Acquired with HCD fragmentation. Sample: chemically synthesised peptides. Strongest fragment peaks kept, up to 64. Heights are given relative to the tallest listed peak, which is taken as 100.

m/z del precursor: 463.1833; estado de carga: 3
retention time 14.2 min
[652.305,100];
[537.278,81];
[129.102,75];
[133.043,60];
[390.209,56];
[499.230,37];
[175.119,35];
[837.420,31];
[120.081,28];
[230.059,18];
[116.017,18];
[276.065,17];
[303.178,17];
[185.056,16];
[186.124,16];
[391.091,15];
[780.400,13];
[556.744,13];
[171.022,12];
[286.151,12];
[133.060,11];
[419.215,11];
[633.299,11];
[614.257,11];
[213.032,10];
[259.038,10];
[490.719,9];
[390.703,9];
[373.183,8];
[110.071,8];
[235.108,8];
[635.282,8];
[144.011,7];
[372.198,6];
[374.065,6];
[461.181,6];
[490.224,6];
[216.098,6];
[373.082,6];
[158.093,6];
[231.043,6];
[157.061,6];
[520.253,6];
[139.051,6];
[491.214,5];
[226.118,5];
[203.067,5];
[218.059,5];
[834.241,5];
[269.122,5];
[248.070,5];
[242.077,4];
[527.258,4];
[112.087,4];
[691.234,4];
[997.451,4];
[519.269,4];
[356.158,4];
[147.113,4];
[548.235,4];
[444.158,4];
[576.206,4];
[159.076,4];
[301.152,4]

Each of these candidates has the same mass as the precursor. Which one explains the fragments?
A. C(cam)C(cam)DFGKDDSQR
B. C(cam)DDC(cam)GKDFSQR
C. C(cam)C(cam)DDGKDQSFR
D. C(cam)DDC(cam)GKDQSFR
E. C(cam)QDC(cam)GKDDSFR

Choice B, C(cam)DDC(cam)GKDFSQR.

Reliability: 0.99
Peak assignments: 112.087 -> immonium R-NH3 | 120.081 -> immonium F | 133.043 -> a1 | 158.093 -> y1-NH3 | 175.119 -> y1 | 186.124 -> int. GK | 216.098 -> int. SQ | 218.059 -> int. C(cam)G | 235.108 -> int. FS | 248.070 -> a2 | 276.065 -> b2 | 286.151 -> y2-NH3 | 301.152 -> int. GKD | 303.178 -> y2 | 372.198 -> y3-H2O | 373.082 -> b3-H2O | 373.183 -> y3-NH3 | 390.209 -> y3 | 390.703 -> y6++ | 391.091 -> b3 | 419.215 -> y7++ | 461.181 -> int. DC(cam)GK | 490.224 -> y8-H2O++ | 490.719 -> y8-NH3++ | 499.230 -> y8++ | 519.269 -> y4-H2O | 520.253 -> y4-NH3 | 537.278 -> y4 | 548.235 -> y9-NH3++ | 556.744 -> y9++ | 614.257 -> y10++ | 635.282 -> y5-NH3 | 652.305 -> y5 | 780.400 -> y6 | 834.241 -> b7-NH3 | 837.420 -> y7 | 997.451 -> y8